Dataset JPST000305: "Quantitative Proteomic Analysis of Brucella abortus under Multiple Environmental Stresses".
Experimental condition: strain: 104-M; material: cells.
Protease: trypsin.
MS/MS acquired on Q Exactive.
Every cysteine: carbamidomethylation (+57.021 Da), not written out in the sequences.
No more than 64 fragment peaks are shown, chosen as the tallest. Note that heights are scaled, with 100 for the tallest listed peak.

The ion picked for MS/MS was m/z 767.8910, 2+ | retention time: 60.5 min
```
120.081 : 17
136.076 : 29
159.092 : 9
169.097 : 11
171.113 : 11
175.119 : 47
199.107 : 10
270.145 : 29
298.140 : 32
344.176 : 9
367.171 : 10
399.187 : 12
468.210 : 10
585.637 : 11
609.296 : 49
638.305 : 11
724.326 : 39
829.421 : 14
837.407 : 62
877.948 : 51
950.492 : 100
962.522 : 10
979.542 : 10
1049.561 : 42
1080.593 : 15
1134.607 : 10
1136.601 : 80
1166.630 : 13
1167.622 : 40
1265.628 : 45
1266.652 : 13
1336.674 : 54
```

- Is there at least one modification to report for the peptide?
  No, nothing to report.

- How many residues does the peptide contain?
  The peptide is 14 residues long.

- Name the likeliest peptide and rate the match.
  #1 TPAESVLIDSFAER (99%)

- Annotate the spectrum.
  F immonium (120.081) | PA internal (169.097) | a2 (171.113) | y1 (175.119) | b2 (199.107) | b3 (270.145) | PAE internal (298.140) | b4 (399.187) | b5-18 (468.210) | y5 (609.296) | y6 (724.326) | y7 (837.407) | y8 (950.492) | y9 (1049.561) | y10 (1136.601) | y11 (1265.628) | y12 (1336.674)

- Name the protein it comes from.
  SUF system FeS cluster assembly SufBD core domain-containing protein (BruAb1_0942, Q57DH8), residues 13 to 26.

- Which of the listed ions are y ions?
  y1, y5, y6, y7, y8, y9, y10, y11 and y12.

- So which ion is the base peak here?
  Peak m/z 950.492 -> y8: the last 8 residues (LIDSFAER), charge 1+.

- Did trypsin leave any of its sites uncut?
  Missed cleavages: none.